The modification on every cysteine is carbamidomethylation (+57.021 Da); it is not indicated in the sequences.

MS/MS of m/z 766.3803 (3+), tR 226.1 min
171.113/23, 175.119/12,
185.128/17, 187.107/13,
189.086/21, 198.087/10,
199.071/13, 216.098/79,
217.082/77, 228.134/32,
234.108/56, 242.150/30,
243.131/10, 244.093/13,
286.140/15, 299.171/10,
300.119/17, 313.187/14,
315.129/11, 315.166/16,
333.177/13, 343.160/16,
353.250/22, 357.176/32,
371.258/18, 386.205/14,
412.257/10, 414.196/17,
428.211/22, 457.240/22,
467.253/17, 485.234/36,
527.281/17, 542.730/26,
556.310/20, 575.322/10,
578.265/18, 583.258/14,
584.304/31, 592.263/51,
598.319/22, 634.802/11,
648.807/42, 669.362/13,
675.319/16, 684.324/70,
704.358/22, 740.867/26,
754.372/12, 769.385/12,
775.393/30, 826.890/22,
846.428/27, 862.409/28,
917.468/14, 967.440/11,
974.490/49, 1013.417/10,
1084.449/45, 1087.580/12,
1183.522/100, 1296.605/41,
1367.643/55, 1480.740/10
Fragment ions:
internal AV 171.113
internal IA 185.128
a2 189.086
b2-H2O 199.071
y2-H2O 216.098
b2 217.082
internal VQ 228.134
y2 234.108
internal AIG 242.150
internal GDA 244.093
internal IGD 286.140
internal QAV 299.171
b3-H2O 300.119
internal AVAA 313.187
y3-H2O 315.166
y3 333.177
internal GDAV 343.160
internal AIGD 357.176
y4-H2O 386.205
internal QAVI 412.257
y5-H2O 457.240
b10++ 542.730
y6-H2O 556.310
b11-H2O++ 583.258
b11++ 592.263
b12++ 648.807
b13-H2O++ 675.319
b13++ 684.324
b14++ 740.867
b15++ 769.385
b16++ 826.890
b17++ 862.409
b9 1013.417
b10 1084.449
b11 1183.522
b12 1296.605
b13 1367.643
b14 1480.740
Putative peptide: DTTSDDIHQAVIAIGDAVAAVQS
Conf.: almost certain, 99%
Modified residues: none
Formula: C96H157N27O38
Precursor error: +0.3 ppm
Intensity explained: 70%
Bond coverage: 12 of 22
Measured neutral mass: 2296.119 Da

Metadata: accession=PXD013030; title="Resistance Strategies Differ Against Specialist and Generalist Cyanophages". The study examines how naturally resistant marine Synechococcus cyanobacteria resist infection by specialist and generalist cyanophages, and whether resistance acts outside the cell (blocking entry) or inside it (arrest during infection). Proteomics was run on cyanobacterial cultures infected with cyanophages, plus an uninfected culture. Enzyme used for proteolysis: trypsin. Instrument: Q Exactive; fragmentation: HCD.